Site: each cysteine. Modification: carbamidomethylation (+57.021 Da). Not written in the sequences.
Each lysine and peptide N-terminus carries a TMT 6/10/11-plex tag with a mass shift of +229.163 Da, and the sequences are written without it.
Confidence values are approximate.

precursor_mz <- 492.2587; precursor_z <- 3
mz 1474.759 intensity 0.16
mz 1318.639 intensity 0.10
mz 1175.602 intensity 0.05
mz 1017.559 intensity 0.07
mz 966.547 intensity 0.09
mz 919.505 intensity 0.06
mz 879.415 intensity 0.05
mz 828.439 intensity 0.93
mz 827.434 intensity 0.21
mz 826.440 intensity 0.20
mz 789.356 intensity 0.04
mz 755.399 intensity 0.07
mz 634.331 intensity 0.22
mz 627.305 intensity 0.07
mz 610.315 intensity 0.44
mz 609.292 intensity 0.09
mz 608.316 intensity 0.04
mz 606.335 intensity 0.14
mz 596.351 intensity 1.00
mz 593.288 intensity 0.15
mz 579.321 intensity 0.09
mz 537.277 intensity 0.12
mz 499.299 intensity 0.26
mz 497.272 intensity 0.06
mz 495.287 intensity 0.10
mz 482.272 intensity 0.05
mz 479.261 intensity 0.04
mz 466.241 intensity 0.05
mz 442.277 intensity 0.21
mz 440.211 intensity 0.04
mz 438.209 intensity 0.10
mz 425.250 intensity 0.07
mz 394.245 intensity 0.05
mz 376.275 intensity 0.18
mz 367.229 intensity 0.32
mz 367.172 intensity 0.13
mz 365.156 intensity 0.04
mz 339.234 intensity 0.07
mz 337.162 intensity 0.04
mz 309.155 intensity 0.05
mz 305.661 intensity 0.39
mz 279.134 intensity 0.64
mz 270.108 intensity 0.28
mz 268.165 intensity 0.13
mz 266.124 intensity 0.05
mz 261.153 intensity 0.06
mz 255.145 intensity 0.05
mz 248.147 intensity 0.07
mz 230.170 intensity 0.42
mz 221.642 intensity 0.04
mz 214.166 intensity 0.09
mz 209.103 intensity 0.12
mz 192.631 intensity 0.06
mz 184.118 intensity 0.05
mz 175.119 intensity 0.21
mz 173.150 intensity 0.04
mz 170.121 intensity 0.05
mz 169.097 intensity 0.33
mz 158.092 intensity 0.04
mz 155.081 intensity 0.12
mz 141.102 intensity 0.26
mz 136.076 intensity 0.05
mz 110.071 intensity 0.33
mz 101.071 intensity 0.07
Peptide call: HQDPGDPGPGIR
P(correct): 0.99
Modifications: only the fixed ones | Calculated mass: 1473.7527 Da | Mass error: +1.0 ppm | Bonds covered: 7 of 11 | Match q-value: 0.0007 | Protein match: Nonsense-mediated mRNA decay factor SMG8 (SMG8, Q8ND04) | Order taken from the database: P4-D6, P9-I11
Interpreted peaks: 175.12 = y1 | 442.28 = y4 | 221.64 = y4++ | 499.30 = y5 | 596.35 = y6 | 367.23 = b1 | 184.12 = b1++ | 495.29 = b2 | 248.15 = b2++ | 610.32 = b3 | 305.66 = b3++ | 879.42 = b6 | 440.21 = b6++ | 158.09 = y1-NH3 | 425.25 = y4-NH3 | 482.27 = y5-NH3 | 579.32 = y6-NH3 | 593.29 = b3-NH3 | 339.23 = a1 | 1474.76 = precursor | 268.17 = internal PGI | 270.11 = internal DPG | 309.16 = internal PGPG | 101.07 = imm. Q | 110.07 = imm. H | 230.17 = cleaved tag

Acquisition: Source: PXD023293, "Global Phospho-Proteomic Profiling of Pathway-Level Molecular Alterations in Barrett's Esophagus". The sample under study is from Homo sapiens. Sample details: material: esophageal biopsy; multiplexed: Barrett's esophagus, paired adjacent normal and non-Barrett's control biopsies. Protease for the digest: trypsin. Instrument | Q Exactive HF-X. Fragment peaks have been charge-reduced to 1+ wherever their charge could be determined.